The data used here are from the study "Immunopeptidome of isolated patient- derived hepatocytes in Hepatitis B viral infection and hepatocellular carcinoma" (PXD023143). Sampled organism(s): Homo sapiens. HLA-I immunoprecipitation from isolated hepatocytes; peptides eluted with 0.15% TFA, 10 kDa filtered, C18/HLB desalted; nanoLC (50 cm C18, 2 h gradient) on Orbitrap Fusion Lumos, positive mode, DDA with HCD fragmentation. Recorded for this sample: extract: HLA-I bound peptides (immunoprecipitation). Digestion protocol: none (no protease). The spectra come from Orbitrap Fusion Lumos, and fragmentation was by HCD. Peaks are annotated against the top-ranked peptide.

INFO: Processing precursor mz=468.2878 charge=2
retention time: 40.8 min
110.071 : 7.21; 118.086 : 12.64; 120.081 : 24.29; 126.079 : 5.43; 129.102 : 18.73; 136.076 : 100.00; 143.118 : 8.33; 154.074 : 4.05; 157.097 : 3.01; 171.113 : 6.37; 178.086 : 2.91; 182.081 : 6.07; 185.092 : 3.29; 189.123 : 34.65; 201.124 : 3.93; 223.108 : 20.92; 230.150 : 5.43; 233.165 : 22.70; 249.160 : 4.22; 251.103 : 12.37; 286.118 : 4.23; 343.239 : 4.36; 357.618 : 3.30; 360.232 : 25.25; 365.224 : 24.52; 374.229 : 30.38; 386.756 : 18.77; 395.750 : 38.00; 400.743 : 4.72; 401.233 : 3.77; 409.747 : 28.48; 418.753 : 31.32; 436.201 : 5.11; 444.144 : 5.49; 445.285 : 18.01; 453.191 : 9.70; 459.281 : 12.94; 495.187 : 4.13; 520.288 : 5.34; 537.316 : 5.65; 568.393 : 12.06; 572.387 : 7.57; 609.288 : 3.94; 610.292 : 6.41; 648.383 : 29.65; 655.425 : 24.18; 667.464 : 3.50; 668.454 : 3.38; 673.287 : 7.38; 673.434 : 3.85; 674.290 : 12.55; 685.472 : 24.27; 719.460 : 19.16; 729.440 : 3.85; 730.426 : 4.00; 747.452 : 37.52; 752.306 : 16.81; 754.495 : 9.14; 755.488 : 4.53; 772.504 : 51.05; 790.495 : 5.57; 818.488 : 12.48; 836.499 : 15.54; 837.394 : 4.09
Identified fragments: 118.086 y1 +V; 189.123 y2 +A; 572.387 y5 +RKV; 685.472 y6 +L; 343.239 y6 2+; 772.504 y7 +S; 386.756 y7 2+; 251.103 b2 +YS; 520.288 b4 +LR; 648.383 b5 +K; 747.452 b6 +V; 374.229 b6 2+; 818.488 b7 +A; 409.747 b7 2+; 171.113 y2-H2O; 754.495 y7-H2O; 729.440 b6-H2O; 730.426 b6-NH3; 365.224 b6-H2O 2+; 400.743 b7-H2O 2+; 401.233 b7-NH3 2+; 223.108 a2; 719.460 a6; 790.495 a7; 459.281 prec-H2O 2+; 201.124 SL internal; 136.076 imm(Y)
Match: YSLRKVAV
Estimated probability: 0.99
Other candidates: none
PTMs: none
Elemental formula: C43H74N12O11
Calculated mass: 934.5600 Da
Cleavages seen: 7 of 7
From protein: Aldehyde oxidase (AOX1, Q06278)
Protein positions: 986-993